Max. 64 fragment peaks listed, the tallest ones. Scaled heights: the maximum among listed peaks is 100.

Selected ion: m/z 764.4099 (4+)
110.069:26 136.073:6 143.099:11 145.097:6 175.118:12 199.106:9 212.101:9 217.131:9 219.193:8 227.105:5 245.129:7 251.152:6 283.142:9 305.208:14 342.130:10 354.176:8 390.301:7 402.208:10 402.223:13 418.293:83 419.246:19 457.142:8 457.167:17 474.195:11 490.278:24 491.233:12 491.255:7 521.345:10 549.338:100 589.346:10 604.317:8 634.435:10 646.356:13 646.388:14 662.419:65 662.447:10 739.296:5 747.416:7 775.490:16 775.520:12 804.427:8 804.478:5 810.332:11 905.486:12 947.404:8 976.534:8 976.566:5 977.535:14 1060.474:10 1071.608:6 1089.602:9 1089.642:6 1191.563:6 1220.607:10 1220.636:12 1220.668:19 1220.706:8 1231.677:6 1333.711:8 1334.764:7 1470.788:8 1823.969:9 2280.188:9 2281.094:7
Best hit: [+304.2054]-IMLLPEDDPNAAHIMIATGTGVAPFR
Confidence: confident
Close rivals: none close
Mods: an iTRAQ 8-plex tag on the N-terminus
Theoretical neutral mass: 3053.5985 Da
Precursor error: +3.9 ppm
Explained intensity: 66%
Backbone bonds with an ion: 18 of 25
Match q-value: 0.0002
Source protein: Ferredoxin--NADP reductase, chloroplastic (Ahy_Scaffold6g107842, A0A444WPH6)
Protein positions: 217-242
Observed mass: 3053.610 Da
What each peak is: y1 = 175.118, y3 = 419.246, y4 = 490.278, y5 = 589.346, y6 = 646.356, y7 = 747.416, y8 = 804.427, y9 = 905.486, y10 = 976.534, y11 = 1089.602, y12 = 1220.636, y13 = 1333.711, y14 = 1470.788, y18 = 1823.969, b1 = 418.293, b2 = 549.338, b3 = 662.419, b4 = 775.520, b8 = 1231.677, y3-NH3 = 402.208, y11-H2O = 1071.608, a1 = 390.301, a2 = 521.345, a3 = 634.435, internal PE-CO = 199.106, internal PE = 227.105, internal PF = 245.129, internal HI = 251.152, internal PNA = 283.142, internal PED = 342.130, internal PNAA = 354.176, internal PNAAH = 491.233, internal PNAAHI = 604.317, immonium H = 110.069

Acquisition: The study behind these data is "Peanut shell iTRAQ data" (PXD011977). The analysed material came from Arachis hypogaea. Sample details: run type: fraction series; material: shell; extract: high-pH reversed-phase peptide fraction; itraq channels: mixed treatment conditions. Peptides were produced with trypsin as the protease. Instrument for these spectra: TripleTOF 5600.